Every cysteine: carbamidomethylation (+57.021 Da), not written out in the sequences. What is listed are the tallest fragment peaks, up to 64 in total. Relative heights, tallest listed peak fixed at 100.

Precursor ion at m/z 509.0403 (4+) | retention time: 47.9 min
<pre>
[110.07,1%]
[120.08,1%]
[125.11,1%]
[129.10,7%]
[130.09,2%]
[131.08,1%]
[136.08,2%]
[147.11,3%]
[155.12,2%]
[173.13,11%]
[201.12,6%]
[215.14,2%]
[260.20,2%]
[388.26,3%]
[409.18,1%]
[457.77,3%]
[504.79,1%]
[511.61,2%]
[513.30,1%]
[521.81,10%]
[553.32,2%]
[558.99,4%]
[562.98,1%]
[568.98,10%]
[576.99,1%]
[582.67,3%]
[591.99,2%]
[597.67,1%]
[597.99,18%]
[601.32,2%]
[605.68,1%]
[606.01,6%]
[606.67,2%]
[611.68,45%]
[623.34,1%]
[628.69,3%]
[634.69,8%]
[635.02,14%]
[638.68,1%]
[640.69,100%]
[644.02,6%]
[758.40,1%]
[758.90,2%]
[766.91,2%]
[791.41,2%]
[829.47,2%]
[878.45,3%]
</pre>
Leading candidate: LSSAPRLHEQRVRDIQK
ID confidence: 0.90
Close rivals: none in contention
Molecular formula: C86H149N31O26 | Calculated mass: 2032.1290 Da | Error: +1.5 ppm | Bond coverage: 7 of 16 | Organism: Homo sapiens | Precursor neutral mass: 2032.132 Da | Residues whose order the peaks leave open: P5-E9, Q10-D14, I15-Q16
Assigned peaks: 640.69: y16+++, 611.68: y15+++, 173.13: a2, 521.81: y8++, 129.10: y1-H2O, 201.12: b2, 558.99: y13+++, 582.67: y14+++, 147.11: y1, 388.26: y3, 130.09: y1-NH3, 829.47: y13-NH3++, 513.30: y8-NH3++, 504.79: precursor-NH3++++, 110.07: imm. H

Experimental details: Species sampled: Homo sapiens. Sample details: method: Q Exactive, LC-MS/MS. Cleavage enzyme: trypsin. Fragmented using HCD.